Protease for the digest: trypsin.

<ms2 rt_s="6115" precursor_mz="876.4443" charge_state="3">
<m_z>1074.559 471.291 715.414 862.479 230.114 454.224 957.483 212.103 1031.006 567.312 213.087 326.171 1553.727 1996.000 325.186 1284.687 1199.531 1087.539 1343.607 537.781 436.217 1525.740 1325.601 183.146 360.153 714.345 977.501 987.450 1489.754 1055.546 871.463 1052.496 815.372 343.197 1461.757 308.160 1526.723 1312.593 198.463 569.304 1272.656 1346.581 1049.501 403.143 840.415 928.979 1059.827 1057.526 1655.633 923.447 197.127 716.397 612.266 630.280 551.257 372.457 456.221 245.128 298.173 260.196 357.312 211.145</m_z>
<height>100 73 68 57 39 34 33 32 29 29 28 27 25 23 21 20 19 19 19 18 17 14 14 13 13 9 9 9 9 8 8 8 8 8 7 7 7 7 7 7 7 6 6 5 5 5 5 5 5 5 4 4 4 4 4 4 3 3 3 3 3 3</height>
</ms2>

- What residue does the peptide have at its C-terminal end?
  Lysine (K).

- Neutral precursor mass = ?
  The value is 2626.311 Da, the product of (m/z − 1.00728) and 3.

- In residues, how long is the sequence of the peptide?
  Number of residues: 23.

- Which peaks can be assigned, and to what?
  y2 +IK: 260.196
y4 +PN: 471.291
y6 +PF: 715.414
y7 +F: 862.479
y8 +D: 977.501
y9 +P: 1074.559
y9++: 537.781
y11 +PL: 1284.687
y15++: 871.463
y16++ +D: 928.979
y17++ +G: 957.483
y18++ +M(ox): 1031.006
y19++ +L: 1087.539
b3 +(pyro)-QIT: 326.171
b4 +Q: 454.224
b5 +L: 567.312
b6 +M(ox): 714.345
b12: 1343.607
y9-NH3: 1057.526
y19-CH4SO++: 1055.546
b3-H2O: 308.160
b4-H2O: 436.217
b12-H2O: 1325.601
b14-CH4SO: 1489.754
a2: 197.127
a3: 298.173
int(PL): 211.145
int(PN): 212.103
int(PD): 213.087
int(TQ): 230.114
int(FP): 245.128
int(PNI): 325.186
int(ITQ): 343.197
int(PDF): 360.153
int(DRSP): 456.221
int(PFPNI): 569.304

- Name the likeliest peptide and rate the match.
  (pyro)-QITQLM(ox)GDVDRSPLPDFPFPNIK
Estimated confidence: very high
Alternatives: nothing close